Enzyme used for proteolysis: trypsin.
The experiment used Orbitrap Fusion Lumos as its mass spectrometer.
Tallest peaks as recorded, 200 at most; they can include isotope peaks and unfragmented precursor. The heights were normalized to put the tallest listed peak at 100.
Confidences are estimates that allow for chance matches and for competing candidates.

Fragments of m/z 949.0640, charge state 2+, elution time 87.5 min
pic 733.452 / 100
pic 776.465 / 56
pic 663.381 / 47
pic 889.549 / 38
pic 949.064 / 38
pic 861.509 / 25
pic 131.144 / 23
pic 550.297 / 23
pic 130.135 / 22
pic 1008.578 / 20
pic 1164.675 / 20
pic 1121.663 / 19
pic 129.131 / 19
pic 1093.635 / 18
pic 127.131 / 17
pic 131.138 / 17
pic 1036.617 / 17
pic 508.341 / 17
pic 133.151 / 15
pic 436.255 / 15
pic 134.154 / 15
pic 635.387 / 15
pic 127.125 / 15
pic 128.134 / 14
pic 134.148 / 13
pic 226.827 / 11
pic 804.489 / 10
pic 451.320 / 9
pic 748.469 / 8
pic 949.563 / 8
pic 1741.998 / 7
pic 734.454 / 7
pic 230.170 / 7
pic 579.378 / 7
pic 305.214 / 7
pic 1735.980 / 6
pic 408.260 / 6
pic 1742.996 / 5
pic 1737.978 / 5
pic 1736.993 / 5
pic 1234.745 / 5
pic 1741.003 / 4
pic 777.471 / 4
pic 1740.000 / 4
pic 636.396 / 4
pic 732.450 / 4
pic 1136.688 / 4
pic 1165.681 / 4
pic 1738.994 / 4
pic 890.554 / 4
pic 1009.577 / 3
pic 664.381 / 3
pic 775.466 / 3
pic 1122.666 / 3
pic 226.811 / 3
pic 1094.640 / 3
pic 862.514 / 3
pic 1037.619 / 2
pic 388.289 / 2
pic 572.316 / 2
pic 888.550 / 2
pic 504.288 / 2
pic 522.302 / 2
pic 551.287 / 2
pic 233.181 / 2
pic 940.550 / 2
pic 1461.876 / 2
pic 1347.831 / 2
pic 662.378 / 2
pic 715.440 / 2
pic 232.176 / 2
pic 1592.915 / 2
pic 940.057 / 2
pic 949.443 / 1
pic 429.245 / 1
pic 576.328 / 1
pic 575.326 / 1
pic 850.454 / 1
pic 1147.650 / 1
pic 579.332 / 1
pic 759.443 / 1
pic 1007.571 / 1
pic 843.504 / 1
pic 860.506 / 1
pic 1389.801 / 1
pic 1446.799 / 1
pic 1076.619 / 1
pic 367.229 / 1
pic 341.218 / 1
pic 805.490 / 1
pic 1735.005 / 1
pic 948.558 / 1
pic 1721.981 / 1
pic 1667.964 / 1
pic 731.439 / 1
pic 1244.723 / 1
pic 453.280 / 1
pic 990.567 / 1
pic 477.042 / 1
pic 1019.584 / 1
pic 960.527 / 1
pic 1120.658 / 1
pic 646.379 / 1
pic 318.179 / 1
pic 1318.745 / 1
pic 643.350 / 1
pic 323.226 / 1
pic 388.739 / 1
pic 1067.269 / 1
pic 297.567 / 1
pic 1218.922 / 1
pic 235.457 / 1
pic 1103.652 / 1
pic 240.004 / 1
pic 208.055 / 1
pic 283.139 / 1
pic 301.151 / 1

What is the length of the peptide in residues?
Residues: 13.

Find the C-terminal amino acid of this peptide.
K, lysine.

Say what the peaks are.
451.320 y1, 508.341 y2, 579.378 y3, 733.452 y5, 804.489 y6, 861.509 y7, 1008.578 y8, 1121.663 y9, 1234.745 y10, 1347.831 y11, 1461.876 y12, 731.439 y12++, 436.255 b1, 550.297 b2, 663.381 b3, 776.465 b4, 889.549 b5, 1036.617 b6, 1093.635 b7, 1164.675 b8, 1318.745 b10, 1446.799 b12, 759.443 b4-NH3, 1019.584 b6-NH3, 1076.619 b7-NH3, 1147.650 b8-NH3, 408.260 a1, 522.302 a2, 635.387 a3, 748.469 a4, 1136.688 a8, 940.057 prec-H2O++, 940.550 prec-NH3++, 949.064 prec++, 283.139 int. GAPG, 318.179 int. LFG, 341.218 int. NLI, 305.214 whole tag, 127.125 tag reporter, 127.131 tag reporter, 128.134 tag reporter, 129.131 tag reporter, 130.135 tag reporter, 131.138 tag reporter, 131.144 tag reporter, 133.151 tag reporter, 134.148 tag reporter, 134.154 tag reporter, 636.396 a3 iso1, 664.381 b3 iso1, 734.454 y5 iso1, 777.471 b4 iso1, 805.490 y6 iso1, 862.514 y7 iso1, 890.554 b5 iso1, 949.563 prec++ iso1, 1009.577 y8 iso1, 1037.619 b6 iso1, 1094.640 b7 iso1, 1122.666 y9 iso1, 1165.681 b8 iso1

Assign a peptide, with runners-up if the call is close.
(tmtpro)-MNLILFGAPGAGK(tmtpro)
Probability correct: 99%

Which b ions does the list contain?
b1, b2, b3, b4, b5, b6, b7, b8, b10 and b12.

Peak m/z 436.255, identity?
At m/z 436.255: b1, corresponding to the first residue (M), charge 1+.

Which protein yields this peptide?
Adenylate kinase (adk, P61115), residues 1 to 13.

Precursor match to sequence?
The deviation from the calculated m/z of 949.0649 is -0.9 ppm.